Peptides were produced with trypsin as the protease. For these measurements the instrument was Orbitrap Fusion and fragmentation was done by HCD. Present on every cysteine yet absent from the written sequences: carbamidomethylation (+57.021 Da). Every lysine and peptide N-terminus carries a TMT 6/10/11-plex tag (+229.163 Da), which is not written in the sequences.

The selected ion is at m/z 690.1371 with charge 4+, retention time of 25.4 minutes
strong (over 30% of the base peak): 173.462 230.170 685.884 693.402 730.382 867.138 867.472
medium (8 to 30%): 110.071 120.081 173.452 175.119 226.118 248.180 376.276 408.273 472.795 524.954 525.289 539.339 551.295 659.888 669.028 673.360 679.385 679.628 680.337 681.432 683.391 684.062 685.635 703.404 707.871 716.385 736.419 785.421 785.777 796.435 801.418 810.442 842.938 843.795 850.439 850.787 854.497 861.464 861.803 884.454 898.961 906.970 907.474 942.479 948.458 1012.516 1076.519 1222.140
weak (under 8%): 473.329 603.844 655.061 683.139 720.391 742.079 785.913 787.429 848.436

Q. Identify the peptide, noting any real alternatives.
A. VKEESSSISSLKDEFTQR, 0.99

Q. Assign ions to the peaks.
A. [(175.119, "y1 +R"), (551.295, "y4 +FTQ"), (680.337, "y5 +E"), (720.391, "y10++"), (907.474, "y14++"), (810.442, "y17+++ +KEE"), (408.273, "b3++ +VKE"), (472.795, "b4++ +E"), (659.888, "b8++"), (703.404, "b9++ +S"), (655.061, "b12+++ +SLK"), (693.402, "b13+++ +D"), (736.419, "b14+++ +E"), (861.803, "b17+++ +FTQ"), (898.961, "y14-NH3++"), (685.635, "prec-H2O++++"), (685.884, "prec-NH3++++"), (120.081, "Imm-F"), (230.170, "cleaved tag")]

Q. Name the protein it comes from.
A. TATA element modulatory factor (TMF1, P82094), residues 489 to 506.

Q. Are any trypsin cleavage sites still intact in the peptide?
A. Missed after K2 and K12; count 2.

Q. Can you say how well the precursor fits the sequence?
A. Expected m/z 690.1364; deviation +1.0 ppm.

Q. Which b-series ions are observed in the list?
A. b3, b4, b8, b9, b12, b13, b14 and b17.